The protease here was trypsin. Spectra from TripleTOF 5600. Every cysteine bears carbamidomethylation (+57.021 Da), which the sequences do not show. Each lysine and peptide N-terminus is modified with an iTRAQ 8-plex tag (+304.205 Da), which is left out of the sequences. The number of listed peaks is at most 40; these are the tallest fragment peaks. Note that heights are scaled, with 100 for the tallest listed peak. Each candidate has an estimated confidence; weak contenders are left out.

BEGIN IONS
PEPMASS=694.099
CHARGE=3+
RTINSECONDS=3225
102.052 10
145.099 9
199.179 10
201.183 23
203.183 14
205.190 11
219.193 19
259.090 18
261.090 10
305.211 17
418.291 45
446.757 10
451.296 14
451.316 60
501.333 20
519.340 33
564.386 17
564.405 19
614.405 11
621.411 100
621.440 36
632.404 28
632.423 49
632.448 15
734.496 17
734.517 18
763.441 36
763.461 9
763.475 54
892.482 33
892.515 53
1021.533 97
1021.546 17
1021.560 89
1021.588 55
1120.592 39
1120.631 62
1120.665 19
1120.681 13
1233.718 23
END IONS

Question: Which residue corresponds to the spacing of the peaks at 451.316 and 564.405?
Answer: Here the gap is 113.089, a match for leucine or isoleucine (L/I) with its residue mass of 113.084.

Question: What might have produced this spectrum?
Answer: LTLMEEVLLLGLK [0.99]

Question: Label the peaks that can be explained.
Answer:
- 451.316: y1 +K
- 564.405: y2 +L
- 734.517: y4 +LG
- 418.291: b1 +L
- 519.340: b2 +T
- 632.423: b3 +L
- 763.475: b4 +M
- 892.515: b5 +E
- 1021.560: b6 +E
- 1120.631: b7 +V
- 1233.718: b8 +L
- 501.333: b2-18
- 261.090: internal ME

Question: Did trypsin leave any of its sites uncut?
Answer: No missed cleavages.